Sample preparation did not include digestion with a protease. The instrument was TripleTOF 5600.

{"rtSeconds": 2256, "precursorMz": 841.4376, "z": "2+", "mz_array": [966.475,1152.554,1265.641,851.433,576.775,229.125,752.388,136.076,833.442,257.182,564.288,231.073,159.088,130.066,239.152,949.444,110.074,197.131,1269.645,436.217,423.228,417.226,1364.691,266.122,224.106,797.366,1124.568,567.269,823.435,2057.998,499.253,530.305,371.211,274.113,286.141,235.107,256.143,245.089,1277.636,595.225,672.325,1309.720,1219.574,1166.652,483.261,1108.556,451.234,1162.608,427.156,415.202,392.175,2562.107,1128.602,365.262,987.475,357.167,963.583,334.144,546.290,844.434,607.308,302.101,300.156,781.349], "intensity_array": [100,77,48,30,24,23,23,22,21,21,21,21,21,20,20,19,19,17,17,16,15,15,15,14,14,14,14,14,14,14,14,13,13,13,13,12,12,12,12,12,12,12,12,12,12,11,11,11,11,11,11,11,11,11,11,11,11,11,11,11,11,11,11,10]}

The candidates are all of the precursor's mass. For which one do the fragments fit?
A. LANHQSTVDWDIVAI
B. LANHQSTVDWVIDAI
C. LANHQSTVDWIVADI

C

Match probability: 0.99
Peak identities: 966.475 [b9], 1152.554 [b10], 1265.641 [b11], 851.433 [b8], 576.775 [b10^2+], 229.125 [y2-H2O], 752.388 [b7], 833.442 [b8-H2O], 564.288 [b5], 949.444 [b9-NH3], 110.074 [immonium H], 436.217 [b4], 417.226 [y4], 1364.691 [b12], 266.122 [int HQ], 823.435 [a8], 530.305 [y5], 286.141 [int VAD], 415.202 [int DWI], 546.290 [b5-H2O], 300.156 [y3-H2O]